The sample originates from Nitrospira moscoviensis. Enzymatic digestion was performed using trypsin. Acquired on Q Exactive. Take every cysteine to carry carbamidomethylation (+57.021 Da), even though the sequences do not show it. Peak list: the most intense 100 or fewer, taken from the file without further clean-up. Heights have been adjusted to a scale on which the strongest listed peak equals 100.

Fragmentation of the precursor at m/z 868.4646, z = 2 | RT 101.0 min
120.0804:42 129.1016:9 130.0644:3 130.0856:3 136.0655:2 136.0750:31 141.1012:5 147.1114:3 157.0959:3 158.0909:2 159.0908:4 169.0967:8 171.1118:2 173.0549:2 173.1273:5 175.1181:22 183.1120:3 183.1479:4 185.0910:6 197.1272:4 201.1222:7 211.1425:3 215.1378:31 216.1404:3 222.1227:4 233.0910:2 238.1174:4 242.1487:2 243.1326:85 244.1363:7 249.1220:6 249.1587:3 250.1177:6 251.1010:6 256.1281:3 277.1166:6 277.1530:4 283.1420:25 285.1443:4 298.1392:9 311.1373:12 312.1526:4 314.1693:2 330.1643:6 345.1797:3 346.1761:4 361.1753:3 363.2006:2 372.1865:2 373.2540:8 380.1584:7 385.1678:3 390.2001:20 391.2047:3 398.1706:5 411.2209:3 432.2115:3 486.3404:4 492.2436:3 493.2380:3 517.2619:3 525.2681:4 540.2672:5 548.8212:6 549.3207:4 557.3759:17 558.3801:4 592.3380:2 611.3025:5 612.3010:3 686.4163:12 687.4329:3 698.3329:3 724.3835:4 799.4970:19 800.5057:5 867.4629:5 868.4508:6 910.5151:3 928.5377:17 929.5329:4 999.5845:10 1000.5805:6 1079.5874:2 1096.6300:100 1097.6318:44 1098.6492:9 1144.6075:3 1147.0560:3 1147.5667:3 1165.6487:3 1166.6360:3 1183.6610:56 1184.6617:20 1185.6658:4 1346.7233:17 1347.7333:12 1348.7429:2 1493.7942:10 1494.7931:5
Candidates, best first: {"LEFYSPAELEAIVVR": "99%"}
Modifications: none
Elemental formula: C81H126N18O24
Calculated mass: 1734.9192 Da
Bond coverage: 12 of 14
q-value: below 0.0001
Species: Nitrospira moscoviensis
Fragment annotation: 175.12 = y1 +R; 373.25 = y3 +VV; 486.34 = y4 +I; 557.38 = y5 +A; 686.42 = y6 +E; 799.50 = y7 +L; 928.54 = y8 +E; 999.58 = y9 +A; 1096.63 = y10 +P; 548.82 = y10^2; 1183.66 = y11 +S; 592.34 = y11^2; 1346.72 = y12 +Y; 1493.79 = y13 +F; 243.13 = b2 +LE; 390.20 = b3 +F; 158.09 = y1-NH3; 1165.65 = y11-H2O; 1166.64 = y11-NH3; 372.19 = b3-H2O; 215.14 = a2; 141.10 = internal PA-CO; 157.10 = internal SP-CO; 169.10 = internal PA; 185.09 = internal SP; 233.09 = internal YS-H2O; 238.12 = internal SPA-H2O; 249.12 = internal EF-CO; 251.10 = internal YS; 256.13 = internal SPA; 277.12 = internal EF; 283.14 = internal FY-CO; 298.14 = internal PAE; 311.14 = internal FY; 314.17 = internal AEL; 380.16 = internal FYS-H2O; 385.17 = internal SPAE; 398.17 = internal FYS; 411.22 = internal PAEL; 540.27 = internal PAELE; 611.30 = internal PAELEA; 120.08 = Imm-F; 136.08 = Imm-Y; 216.14 = a2 M+1; 244.14 = b2 M+1; 391.20 = b3 M+1; 549.32 = y10^2 M+1; 558.38 = y5 M+1; 612.30 = internal PAELEA M+1; 800.51 = y7 M+1; 929.53 = y8 M+1; 1000.58 = y9 M+1; 1097.63 = y10 M+1; 1184.66 = y11 M+1; 1185.67 = y11 M+2; 1347.73 = y12 M+1; 1348.74 = y12 M+2; 1494.79 = y13 M+1